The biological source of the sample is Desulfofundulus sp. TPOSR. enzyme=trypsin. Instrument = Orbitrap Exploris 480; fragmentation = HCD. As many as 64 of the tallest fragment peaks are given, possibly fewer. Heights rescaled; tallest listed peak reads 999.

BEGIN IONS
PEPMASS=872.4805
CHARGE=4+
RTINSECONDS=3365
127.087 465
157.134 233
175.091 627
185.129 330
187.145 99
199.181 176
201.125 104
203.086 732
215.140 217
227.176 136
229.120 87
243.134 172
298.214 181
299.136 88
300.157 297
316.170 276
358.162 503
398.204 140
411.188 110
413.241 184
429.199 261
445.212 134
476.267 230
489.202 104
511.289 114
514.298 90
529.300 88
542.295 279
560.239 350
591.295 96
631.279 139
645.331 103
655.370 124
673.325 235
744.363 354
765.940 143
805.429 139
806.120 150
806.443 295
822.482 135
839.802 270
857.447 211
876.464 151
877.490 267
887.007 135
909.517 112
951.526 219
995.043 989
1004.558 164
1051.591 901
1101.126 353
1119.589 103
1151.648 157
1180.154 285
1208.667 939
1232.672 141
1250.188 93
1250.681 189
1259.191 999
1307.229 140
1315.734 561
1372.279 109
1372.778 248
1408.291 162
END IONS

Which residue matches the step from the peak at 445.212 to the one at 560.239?
The gap comes to 115.027. The residue that fits is aspartate (D), residue mass 115.027.

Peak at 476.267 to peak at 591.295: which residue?
Peak-to-peak difference 115.028; matches aspartate (D), residue mass 115.027.

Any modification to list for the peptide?
No, none to report.

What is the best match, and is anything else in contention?
AMLEDIAILTGGTVISEELGLKLDKATIDMLGR
ID confidence: 99%

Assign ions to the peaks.
157.13 is internal-IA-CO, 175.09 is a2, 185.13 is internal-IA, 187.15 is internal-LT-CO, 199.18 is internal-IL-CO, 201.13 is internal-TV, 203.09 is b2, 215.14 is internal-LT, 227.18 is internal-IL, 229.12 is internal-DI, 243.13 is internal-LE, 298.21 is internal-IAI, 300.16 is internal-DIA, 316.17 is b3, 358.16 is internal-LED, 413.24 is internal-DIAI, 429.20 is internal-EDIA, 445.21 is b4, 476.27 is y4, 489.20 is internal-MLED, 560.24 is b5, 591.30 is y5, 645.33 is a6, 673.33 is b6, 744.36 is b7, 765.94 is y14^2+, 805.43 is y7, 806.12 is y23^3+, 822.48 is y15^2+, 839.80 is y24^3+, 857.45 is b8, 876.46 is y8, 877.49 is y25^3+, 887.01 is y16^2+, 951.53 is y17^2+, 995.04 is y18^2+, 1004.56 is y9, 1051.59 is y19^2+, 1101.13 is y20^2+, 1119.59 is y10, 1151.65 is y21^2+, 1180.15 is y22^2+, 1208.67 is y23^2+, 1232.67 is y11, 1250.19 is y24-H2O^2+, 1250.68 is y24-NH3^2+, 1259.19 is y24^2+, 1307.23 is y25-NH3^2+, 1315.73 is y25^2+, 1372.28 is y26^2+, 1372.78 is y26^2+ 13C

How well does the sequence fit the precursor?
m/z calculated: 872.4754. Resulting error: +5.8 ppm.